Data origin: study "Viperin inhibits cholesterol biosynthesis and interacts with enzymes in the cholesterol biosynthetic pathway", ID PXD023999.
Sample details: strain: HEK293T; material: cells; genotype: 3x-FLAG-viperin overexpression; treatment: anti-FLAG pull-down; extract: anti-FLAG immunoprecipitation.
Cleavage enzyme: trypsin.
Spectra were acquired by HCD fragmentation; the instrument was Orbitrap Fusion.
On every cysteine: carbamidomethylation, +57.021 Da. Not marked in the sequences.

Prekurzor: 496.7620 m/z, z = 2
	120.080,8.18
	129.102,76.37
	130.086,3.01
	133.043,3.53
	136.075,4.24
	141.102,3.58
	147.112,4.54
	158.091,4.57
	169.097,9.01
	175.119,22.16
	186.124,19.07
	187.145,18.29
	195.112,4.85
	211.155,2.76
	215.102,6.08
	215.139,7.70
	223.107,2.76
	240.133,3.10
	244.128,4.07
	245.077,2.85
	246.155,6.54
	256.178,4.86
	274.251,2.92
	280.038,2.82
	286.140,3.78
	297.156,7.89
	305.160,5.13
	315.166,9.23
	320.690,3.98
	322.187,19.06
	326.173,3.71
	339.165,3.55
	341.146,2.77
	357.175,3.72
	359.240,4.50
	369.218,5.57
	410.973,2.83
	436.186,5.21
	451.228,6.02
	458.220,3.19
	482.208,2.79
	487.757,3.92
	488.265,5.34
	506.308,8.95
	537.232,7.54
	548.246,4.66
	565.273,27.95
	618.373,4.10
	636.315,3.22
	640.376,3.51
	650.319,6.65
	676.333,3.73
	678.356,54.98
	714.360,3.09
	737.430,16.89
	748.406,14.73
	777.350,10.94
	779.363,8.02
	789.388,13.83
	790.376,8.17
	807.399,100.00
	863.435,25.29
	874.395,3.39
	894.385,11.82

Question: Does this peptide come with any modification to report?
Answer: No reportable modification.

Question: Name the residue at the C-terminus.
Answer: Arginine, R.

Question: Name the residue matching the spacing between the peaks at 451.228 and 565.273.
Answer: Between the peaks lies a gap of 114.045, matching asparagine (N), for which the residue mass is 114.043.

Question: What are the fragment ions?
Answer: 120.080 (immonium F), 158.091 (y1-NH3), 169.097 (b2-NH3), 175.119 (y1), 186.124 (b2), 297.156 (b3-H2O), 305.160 (y2-NH3), 315.166 (b3), 322.187 (y2), 339.165 (ELN-H2O internal), 357.175 (ELN internal), 451.228 (y3), 487.757 (prec-H2O(2+)), 548.246 (y4-NH3), 565.273 (y4), 678.356 (y5), 789.388 (y6-H2O), 790.376 (y6-NH3), 807.399 (y6)

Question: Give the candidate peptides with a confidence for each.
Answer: GKELNEFR (0.99)

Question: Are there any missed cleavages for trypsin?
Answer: Yes; the enzyme missed 1, after K2.

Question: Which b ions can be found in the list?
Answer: b2 and b3.